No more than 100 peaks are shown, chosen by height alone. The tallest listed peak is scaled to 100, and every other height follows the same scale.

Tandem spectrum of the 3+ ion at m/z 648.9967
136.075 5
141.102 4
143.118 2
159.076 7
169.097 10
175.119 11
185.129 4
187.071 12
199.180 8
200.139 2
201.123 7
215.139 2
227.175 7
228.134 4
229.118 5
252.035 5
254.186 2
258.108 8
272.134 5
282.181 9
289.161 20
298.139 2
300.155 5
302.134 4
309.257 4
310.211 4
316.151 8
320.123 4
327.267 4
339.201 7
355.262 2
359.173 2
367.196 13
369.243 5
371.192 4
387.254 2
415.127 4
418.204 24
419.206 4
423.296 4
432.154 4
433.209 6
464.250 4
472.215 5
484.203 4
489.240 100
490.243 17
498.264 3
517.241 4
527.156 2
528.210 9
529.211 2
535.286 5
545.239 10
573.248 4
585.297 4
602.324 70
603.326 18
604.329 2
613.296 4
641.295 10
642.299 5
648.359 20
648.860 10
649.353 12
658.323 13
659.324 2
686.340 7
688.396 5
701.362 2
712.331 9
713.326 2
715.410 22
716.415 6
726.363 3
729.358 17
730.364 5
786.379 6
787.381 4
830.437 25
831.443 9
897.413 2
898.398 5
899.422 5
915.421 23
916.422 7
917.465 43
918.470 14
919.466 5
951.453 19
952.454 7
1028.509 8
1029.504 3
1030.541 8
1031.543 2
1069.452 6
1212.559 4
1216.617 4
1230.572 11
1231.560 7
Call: N[Deamidated]AMNLLAGELSDLLAENR [0.80]; alternatively NAMN[Deamidated]LLAGELSDLLAENR [0.10]
Neutral mass: 1943.968 Da
Assigned peaks, assuming the first: 159.076 -> a2, 175.119 -> y1, 185.129 -> int. LA, 187.071 -> b2, 199.180 -> int. LL-CO, 200.139 -> int. NL-CO, 201.123 -> int. LS, 227.175 -> int. LL, 228.134 -> int. NL, 229.118 -> int. DL, 258.108 -> int. AGE, 272.134 -> y2-NH3, 289.161 -> y2, 298.139 -> int. LSD-H2O, 300.155 -> int. GEL, 316.151 -> int. LSD, 359.173 -> int. MNL, 371.192 -> int. LAGE, 415.127 -> b4-NH3, 418.204 -> y3, 419.206 -> y3 isotope, 432.154 -> b4, 472.215 -> y4-NH3, 489.240 -> y4, 490.243 -> y4 isotope, 517.241 -> a5, 528.210 -> b5-NH3, 529.211 -> b5-NH3 isotope, 545.239 -> b5, 585.297 -> y5-NH3, 602.324 -> y5, 603.326 -> y5 isotope, 604.329 -> y5 2nd isotope, 641.295 -> b6-NH3, 642.299 -> b6-NH3 isotope, 658.323 -> b6, 659.324 -> b6 isotope, 701.362 -> a7, 712.331 -> b7-NH3, 715.410 -> y6, 716.415 -> y6 isotope, 729.358 -> b7, 730.364 -> b7 isotope, 786.379 -> b8, 787.381 -> b8 isotope, 830.437 -> y7, 831.443 -> y7 isotope, 897.413 -> b9-H2O, 898.398 -> b9-NH3, 915.421 -> b9, 916.422 -> b9 isotope, 917.465 -> y8, 918.470 -> y8 isotope, 919.466 -> y8 2nd isotope, 1028.509 -> b10, 1029.504 -> b10 isotope, 1030.541 -> y9, 1031.543 -> y9 isotope, 1212.559 -> b12-H2O, 1216.617 -> y11, 1230.572 -> b12

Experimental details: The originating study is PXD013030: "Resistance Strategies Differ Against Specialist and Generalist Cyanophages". Conditions of this sample: organism: Synechococcus; treatment: cyanophage infection. The protease here was trypsin. MS/MS on Q Exactive, fragmentation by HCD.